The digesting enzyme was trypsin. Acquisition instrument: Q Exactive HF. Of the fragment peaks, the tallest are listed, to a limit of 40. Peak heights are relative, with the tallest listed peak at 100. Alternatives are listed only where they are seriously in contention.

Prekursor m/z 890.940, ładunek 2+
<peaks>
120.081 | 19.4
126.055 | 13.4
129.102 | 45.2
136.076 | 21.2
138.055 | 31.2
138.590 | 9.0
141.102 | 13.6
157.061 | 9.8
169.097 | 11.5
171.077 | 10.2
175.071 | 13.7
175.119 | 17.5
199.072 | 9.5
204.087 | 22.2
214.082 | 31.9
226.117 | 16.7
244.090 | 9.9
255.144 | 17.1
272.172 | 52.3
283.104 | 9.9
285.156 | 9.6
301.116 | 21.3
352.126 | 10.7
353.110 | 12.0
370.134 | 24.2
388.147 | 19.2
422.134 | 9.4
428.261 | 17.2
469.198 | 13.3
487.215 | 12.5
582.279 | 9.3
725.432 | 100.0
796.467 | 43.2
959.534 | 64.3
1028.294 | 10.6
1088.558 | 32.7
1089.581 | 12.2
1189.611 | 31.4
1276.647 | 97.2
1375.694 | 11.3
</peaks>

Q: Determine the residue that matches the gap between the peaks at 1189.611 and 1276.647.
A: Measured gap 87.036 versus residue mass 87.032: a match to serine (S).

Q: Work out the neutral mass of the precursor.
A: Mass (neutral) 1779.865 Da, computed as (m/z − 1.00728) × 2.

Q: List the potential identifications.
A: SSSGSVSTEYAPSIGVPR - 0.99

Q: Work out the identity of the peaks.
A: {"y(1)": 175.119, "y(2)": 272.172, "y(4)": 428.261, "y(7)": 725.432, "y(8)": 796.467, "y(9)": 959.534, "y(10)": 1088.558, "y(11)": 1189.611, "y(12)": 1276.647, "b(2)": 175.071, "y(2)-NH3": 255.144, "b(2)-H2O": 157.061, "b(3)-H2O": 244.090, "b(4)-H2O": 301.116, "b(5)-H2O": 388.147, "b(6)-H2O": 487.215, "internal-AP-CO": 141.102, "internal-AP": 169.097, "imm. Y": 136.076}

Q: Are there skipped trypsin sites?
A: There are none.